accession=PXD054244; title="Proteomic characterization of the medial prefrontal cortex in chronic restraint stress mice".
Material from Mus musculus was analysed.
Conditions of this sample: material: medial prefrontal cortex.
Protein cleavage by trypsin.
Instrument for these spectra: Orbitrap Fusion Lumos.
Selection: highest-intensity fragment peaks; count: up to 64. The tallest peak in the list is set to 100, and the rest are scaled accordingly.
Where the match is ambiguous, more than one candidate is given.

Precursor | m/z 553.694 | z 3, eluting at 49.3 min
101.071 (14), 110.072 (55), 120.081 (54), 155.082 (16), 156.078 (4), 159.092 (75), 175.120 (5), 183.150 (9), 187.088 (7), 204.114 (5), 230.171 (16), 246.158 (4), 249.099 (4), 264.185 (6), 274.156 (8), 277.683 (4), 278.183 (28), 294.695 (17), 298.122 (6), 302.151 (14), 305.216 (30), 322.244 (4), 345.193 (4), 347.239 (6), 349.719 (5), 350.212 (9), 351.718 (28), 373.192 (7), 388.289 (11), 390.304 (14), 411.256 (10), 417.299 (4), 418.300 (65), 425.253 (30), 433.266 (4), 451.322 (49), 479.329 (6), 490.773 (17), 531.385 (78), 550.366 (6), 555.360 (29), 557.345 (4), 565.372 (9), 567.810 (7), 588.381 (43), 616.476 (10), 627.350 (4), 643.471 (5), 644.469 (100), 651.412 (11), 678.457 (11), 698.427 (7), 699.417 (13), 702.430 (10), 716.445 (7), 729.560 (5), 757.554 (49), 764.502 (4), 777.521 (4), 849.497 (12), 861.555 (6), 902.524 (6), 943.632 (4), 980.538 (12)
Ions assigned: y1+ +K[TMTpro] 451.32, y2+ +H 588.38, y2++ 294.70, y3+ +Q 716.45, y4+ +W 902.52, b1+ +[TMTpro]-L 418.30, b2+ +L 531.39, b3+ +L 644.47, b4+ +I 757.55, b5+ +W 943.63, y3-H2O+ 698.43, y3-NH3+ 699.42, y3-NH3++ 350.21, a1+ 390.30, a3+ 616.48, a4+ 729.56, Imm-Q 101.07, Imm-H 110.07, Imm-W 159.09, intact tag 305.22
Plausible peptides:
#1 [TMTpro]-LLLIWQHK[TMTpro] [99%]
Modifications: a TMTpro tag on the N-terminus and a TMTpro tag on K8; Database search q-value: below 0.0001; Protein match: E3 ubiquitin-protein ligase UBR4 (Ubr4, A2AN08); Stretches of unproven order: none